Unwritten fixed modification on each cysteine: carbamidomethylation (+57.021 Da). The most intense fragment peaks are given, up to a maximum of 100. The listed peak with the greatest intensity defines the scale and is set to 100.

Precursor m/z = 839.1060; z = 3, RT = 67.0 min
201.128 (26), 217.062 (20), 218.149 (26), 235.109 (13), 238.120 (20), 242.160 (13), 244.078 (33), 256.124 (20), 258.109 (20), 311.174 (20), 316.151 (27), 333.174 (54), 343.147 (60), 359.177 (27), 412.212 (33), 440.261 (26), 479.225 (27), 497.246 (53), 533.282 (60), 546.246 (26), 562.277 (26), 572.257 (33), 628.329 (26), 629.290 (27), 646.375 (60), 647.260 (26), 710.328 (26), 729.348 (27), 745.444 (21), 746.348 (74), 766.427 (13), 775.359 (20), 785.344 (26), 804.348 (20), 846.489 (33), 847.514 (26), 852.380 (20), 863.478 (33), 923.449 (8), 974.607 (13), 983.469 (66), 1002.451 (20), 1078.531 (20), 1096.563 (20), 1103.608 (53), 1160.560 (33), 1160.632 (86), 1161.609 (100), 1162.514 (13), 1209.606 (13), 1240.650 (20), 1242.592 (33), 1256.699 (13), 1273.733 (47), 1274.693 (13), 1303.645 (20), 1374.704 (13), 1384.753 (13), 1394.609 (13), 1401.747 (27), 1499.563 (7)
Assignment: CTVTGAGVGPTIQIGEQTVITVDAK, 90%
Modified residues: only the fixed ones
Theoretical neutral mass: 2514.3000 Da
Share of listed intensity explained: 39%
Bond coverage: 10 of 24
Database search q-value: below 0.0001
Protein: Filamin A (flna, A0A8C7P6B3)
Position in protein: 1555-1579
Assignments:
| m/z | ion |
|---|---|
| 218.15 | y2 |
| 244.08 | b2-18 |
| 258.11 | int(EQ) |
| 316.15 | y3-17 |
| 333.17 | y3 |
| 343.15 | b3-18 |
| 533.28 | y5 |
| 572.26 | b6-18 |
| 646.38 | y6 |
| 745.44 | y7 |
| 746.35 | b8 |
| 785.34 | b9-18 |
| 846.49 | y8 |
| 983.47 | b11-18 |
| 1103.61 | y10 |
| 1242.59 | b13 |
| 1401.75 | y13 |

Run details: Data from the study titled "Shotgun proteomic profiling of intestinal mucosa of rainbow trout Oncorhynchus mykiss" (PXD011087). Taxon: Oncorhynchus mykiss. Sample details: material: posterior intestinal mucosa; treatment: mock exposure (sterile tryptic soya broth); time: 3 days post exposure; extract: FASP tryptic digest. The protein sample was treated with trypsin for digestion. The measurements were made on TripleTOF 5600.